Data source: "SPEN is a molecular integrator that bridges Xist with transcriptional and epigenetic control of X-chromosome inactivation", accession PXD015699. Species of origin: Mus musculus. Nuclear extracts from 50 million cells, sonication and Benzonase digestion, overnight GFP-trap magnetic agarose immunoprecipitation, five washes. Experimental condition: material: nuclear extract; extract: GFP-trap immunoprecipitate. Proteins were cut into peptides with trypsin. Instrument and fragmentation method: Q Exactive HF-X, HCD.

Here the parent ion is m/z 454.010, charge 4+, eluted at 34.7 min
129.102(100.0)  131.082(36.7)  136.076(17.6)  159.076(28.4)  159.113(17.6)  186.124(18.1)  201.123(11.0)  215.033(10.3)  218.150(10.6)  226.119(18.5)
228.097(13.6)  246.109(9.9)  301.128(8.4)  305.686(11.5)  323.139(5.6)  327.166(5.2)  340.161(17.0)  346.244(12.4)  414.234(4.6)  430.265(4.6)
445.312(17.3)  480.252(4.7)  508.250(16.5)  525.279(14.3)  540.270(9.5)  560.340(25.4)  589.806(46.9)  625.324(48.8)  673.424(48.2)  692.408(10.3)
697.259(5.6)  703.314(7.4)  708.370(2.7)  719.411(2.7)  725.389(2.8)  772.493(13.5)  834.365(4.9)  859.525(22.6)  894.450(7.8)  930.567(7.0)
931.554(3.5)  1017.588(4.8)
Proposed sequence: GKPQNLSASASVLDVKAK (99%)
Modifications: none | Molecular formula: C78H137N23O26 | Monoisotopic mass: 1812.0105 Da | Backbone bonds with an ion: 12 of 17 | Neutral mass: 1812.011 Da | Residues the ladder does not order: G1-K2, P3-N5, L6-S7, A17-K18
Marked peaks:
y1-H2O: 129.102
b2: 186.124
y2-NH3: 201.123
y2: 218.150
internal-SAS-H2O: 228.097
internal-SAS: 246.109
internal-PQN: 340.161
y3: 346.244
internal-DVKA: 414.234
y8^2+: 430.265
y4: 445.312
b5-NH3: 508.250
b5: 525.279
y5: 560.340
y6: 673.424
b7-NH3: 708.370
b7: 725.389
y7: 772.493
y8: 859.525
y9: 930.567
y10: 1017.588